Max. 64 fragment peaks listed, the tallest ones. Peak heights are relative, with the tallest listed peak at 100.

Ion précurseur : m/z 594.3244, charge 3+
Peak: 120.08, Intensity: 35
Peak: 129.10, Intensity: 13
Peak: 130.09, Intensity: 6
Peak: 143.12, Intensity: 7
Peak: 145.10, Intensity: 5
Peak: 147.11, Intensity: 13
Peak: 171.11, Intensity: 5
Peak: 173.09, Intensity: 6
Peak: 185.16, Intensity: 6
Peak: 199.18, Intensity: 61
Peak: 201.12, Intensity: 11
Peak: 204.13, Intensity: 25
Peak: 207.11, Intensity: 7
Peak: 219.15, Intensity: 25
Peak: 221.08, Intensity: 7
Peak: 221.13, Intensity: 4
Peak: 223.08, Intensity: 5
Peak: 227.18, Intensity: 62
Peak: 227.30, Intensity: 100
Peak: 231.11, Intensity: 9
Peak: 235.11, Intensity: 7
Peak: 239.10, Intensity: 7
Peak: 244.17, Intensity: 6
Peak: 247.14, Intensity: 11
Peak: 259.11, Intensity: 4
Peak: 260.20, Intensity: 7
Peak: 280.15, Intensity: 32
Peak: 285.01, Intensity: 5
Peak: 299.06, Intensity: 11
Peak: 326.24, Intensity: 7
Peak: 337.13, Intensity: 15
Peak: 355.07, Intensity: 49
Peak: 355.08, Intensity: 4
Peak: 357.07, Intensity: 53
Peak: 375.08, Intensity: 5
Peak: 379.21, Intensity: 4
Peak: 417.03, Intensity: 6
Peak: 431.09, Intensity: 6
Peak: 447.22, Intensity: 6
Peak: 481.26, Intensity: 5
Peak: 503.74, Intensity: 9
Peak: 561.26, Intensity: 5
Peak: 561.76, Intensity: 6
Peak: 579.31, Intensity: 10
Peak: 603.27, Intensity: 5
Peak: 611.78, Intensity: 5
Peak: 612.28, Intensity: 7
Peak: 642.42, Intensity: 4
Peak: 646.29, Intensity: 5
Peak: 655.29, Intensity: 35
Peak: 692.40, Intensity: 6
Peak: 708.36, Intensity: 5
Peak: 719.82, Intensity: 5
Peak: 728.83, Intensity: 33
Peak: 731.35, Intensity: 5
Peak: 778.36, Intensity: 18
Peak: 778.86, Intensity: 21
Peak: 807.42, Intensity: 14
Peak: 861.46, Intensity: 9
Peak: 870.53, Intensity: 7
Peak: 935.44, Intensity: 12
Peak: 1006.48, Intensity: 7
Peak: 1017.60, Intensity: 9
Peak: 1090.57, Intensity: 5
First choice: AVGAHLPASGLDIFGDLK (confidence 0.90)
Precursor mass error: -0.3 ppm | Intensity explained: 14% | Cleavages seen: 7 of 17 | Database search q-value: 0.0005 | Species: Homo sapiens | Specificity: one end was not made by the enzyme
Fragment assignments:
Imm-F: 120.08
y1-H2O: 129.10
y1-NH3: 130.09
a2: 143.12
y1: 147.11
b2: 171.11
y2: 260.20
y5: 579.31
y6: 692.40
y7: 807.42
b10: 861.46

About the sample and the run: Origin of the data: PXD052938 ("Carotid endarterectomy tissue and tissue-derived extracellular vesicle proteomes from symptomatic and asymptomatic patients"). Sample organism: Homo sapiens. Tissue was pulverised and extracted in RIPA buffer. EVs were isolated by collagenase digestion, size exclusion chromatography and density gradient ultracentrifugation. Digestion used the PreOmics iST kit (Lys-C/trypsin). Label-free LC-MS/MS was run on an Orbitrap Exploris 480. The digestion used trypsin. Acquisition: HCD on Orbitrap Exploris 480.